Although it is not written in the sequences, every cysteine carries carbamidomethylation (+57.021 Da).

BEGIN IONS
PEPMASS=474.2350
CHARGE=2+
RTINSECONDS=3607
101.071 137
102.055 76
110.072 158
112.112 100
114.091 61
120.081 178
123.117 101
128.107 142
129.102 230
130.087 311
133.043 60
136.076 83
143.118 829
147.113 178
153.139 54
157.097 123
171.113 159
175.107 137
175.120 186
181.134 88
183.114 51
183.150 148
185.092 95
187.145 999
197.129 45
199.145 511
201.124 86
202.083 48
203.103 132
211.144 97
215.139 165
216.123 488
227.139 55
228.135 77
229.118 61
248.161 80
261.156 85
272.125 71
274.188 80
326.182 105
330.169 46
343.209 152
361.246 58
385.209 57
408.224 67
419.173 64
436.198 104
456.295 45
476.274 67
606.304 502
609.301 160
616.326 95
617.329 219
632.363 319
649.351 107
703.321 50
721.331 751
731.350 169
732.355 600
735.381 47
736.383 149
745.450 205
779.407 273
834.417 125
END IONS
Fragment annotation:
y1: 175.120
y3: 436.198
y5: 606.304
y6: 721.331
y7: 834.417
b2: 227.139
y3-NH3: 419.173
y6-H2O: 703.321
a2: 199.145
Imm-C(cam): 133.043
Best candidate: (ac)-ALDGLCTR (80%)

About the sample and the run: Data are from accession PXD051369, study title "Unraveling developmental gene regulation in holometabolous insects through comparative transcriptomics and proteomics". Sample organism: Bombyx mori. Conditions of this sample: material: whole animal; time: pupa, day 3 post-pupation; stage: pupa. The proteins underwent trypsin digestion. Fragment spectra were generated by HCD and measured on Orbitrap Exploris 480.